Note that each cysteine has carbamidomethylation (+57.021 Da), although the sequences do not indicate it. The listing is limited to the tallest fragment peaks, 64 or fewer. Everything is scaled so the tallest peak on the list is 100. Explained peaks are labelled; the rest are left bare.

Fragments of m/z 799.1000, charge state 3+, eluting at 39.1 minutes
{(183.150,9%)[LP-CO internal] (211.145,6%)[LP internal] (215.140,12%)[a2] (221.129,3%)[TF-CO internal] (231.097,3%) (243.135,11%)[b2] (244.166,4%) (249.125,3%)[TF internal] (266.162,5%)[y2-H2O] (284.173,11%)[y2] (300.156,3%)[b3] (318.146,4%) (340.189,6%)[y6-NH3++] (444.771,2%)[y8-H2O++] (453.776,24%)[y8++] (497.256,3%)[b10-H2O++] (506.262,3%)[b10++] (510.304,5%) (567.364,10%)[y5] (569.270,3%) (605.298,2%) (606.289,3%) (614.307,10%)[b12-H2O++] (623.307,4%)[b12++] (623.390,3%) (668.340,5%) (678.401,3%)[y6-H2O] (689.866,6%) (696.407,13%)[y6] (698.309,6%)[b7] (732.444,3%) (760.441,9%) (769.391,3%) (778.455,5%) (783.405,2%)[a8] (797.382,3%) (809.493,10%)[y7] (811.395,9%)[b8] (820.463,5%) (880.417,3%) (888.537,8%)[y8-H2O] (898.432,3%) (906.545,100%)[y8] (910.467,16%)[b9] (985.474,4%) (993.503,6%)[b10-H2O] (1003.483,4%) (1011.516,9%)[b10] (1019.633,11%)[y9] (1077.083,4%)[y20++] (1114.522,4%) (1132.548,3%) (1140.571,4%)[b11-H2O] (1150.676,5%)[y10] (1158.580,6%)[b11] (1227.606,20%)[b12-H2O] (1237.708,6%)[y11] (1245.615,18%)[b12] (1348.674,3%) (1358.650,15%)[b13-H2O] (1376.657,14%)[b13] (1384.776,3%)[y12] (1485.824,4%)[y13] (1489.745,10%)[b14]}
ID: IEGSSSHLVTFSMLPLEIGLHK
Confidence: 0.99
Other contenders: -
Modified residues: none
Precursor mass error: +6.9 ppm
Matched intensity: 83%
Protein match: Complement C5 (C5, A0A9L0RMF3)
Protein's organism: Equus caballus

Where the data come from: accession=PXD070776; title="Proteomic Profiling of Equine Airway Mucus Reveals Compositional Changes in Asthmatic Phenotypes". Origin (species): Equus caballus. The study asks how the protein composition of airway mucus changes in equine asthma. Mucus was isolated from bronchoalveolar lavage fluid of healthy horses and of horses with mild to moderate or severe asthma, mostly in technical triplicate, and quantified by label-free proteomics. Sample conditions: material: airway mucus from bronchoalveolar lavage fluid; extract: Alcian Blue precipitated mucus pellet, FASP tryptic digest. Peptides were generated by digestion with trypsin. The spectra come from Q Exactive HF, and fragmentation was by HCD.